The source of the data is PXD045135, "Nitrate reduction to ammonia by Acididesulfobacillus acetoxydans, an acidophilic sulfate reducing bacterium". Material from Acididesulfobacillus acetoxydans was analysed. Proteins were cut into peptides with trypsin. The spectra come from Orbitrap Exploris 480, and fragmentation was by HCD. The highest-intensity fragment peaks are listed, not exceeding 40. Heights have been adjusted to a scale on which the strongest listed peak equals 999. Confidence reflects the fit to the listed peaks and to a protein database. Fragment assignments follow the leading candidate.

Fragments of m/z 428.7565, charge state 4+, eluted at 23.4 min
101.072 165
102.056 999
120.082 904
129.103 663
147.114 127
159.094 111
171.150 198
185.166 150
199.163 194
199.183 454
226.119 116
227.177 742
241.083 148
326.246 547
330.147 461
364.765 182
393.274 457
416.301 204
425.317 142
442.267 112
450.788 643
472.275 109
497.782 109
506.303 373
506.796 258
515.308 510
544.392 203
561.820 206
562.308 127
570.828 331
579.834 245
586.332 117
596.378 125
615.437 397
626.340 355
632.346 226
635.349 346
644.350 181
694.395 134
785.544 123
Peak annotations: {"102.056": "imm(E)", "129.103": "y1-H2O", "147.114": "y1", "199.183": "a2", "227.177": "b2", "326.246": "b3", "364.765": "y6 2+", "393.274": "y7 2+", "416.301": "y3", "425.317": "b4", "442.267": "y8-NH3 2+", "450.788": "y8 2+", "506.303": "y9-H2O 2+", "506.796": "y9-NH3 2+", "515.308": "y9 2+", "544.392": "y4", "570.828": "y10-H2O 2+", "579.834": "y10 2+", "615.437": "y5", "635.349": "y11-H2O 2+", "644.350": "y11 2+", "785.544": "y7"}
Interpretation: LLVVEEEDGLAKLRK [99%]
Mods: none | Theoretical neutral mass: 1710.9880 Da | Mass error: +5.2 ppm | Share of listed intensity explained: 68% | Cleavages seen: 12 of 14 | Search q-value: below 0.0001 | Measured neutral mass: 1710.997 Da | Stretches of unproven order: L13-R14